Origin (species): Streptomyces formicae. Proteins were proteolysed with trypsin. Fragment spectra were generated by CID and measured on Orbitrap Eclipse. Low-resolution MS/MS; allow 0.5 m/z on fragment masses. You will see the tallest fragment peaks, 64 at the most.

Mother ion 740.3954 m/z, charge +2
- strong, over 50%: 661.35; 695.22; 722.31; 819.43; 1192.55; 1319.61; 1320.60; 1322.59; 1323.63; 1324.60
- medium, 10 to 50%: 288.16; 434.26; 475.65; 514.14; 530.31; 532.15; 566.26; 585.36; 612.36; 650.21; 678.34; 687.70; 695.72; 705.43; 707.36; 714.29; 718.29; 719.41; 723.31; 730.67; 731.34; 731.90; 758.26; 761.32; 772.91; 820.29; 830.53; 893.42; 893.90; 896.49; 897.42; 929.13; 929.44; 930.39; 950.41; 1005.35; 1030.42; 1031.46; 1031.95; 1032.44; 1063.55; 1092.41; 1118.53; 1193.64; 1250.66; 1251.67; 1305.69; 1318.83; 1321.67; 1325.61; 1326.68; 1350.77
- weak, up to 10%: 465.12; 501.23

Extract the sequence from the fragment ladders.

A neutral mass of 1478.776 Da follows from the precursor at m/z 740.3954 with charge 2+.

y ladder from the C-terminus, baseline water + proton = 19.018:
y2 288.16: +269.14 = possibly L/I + R
y4 530.31: +242.15 = possibly E + L/I, or N + Q
y6 819.43: +289.12 = possibly C(+57.02) + E
y ion 1005.35: +185.92 = possibly W, or A + D, or E + G, or S + V
y ion 1118.53: +113.18 = L/I
End of the y ladder to MH+: 361.25 = G with the terminal +304.21

b series, N-terminal residue first, counted from a proton (1.007):
b ion 661.35: +660.34 = a gap (residues unknown)
b ion 950.41: +289.06 = possibly C(+57.02) + E
b ion 1063.55: +113.14 = L/I
b ion 1192.55: +129.00 = E
b ion 1305.69: +113.14 = L/I
From the final b ion to the full peptide (MH+, water subtracted): 156.08 = R

The steps fix [+304.2071]-GL[gap 185.92][gap 289.06]LELR, where a mass stands for residues that they leave open. Leu and Ile weigh the same, so both are written L.

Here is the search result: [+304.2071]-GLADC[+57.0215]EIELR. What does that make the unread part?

AD accounts for the 185.92 gap (calc. 186.064).
C[+57.0215]E accounts for the 289.06 gap (calc. 289.073).
Calculated mass 1478.772 Da; observed 1478.776 Da.

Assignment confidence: 99%
Peak assignments:
| m/z | ion |
|---|---|
| 288.16 | y2 |
| 530.31 | y4 |
| 661.35 | b4 |
| 731.34 | precursor-H2O²⁺ |
| 819.43 | y6 |
| 820.29 | y6 isotope |
| 950.41 | b6 |
| 1005.35 | y8 |
| 1063.55 | b7 |
| 1118.53 | y9 |
| 1192.55 | b8 |
| 1193.64 | b8 isotope |
| 1305.69 | b9 |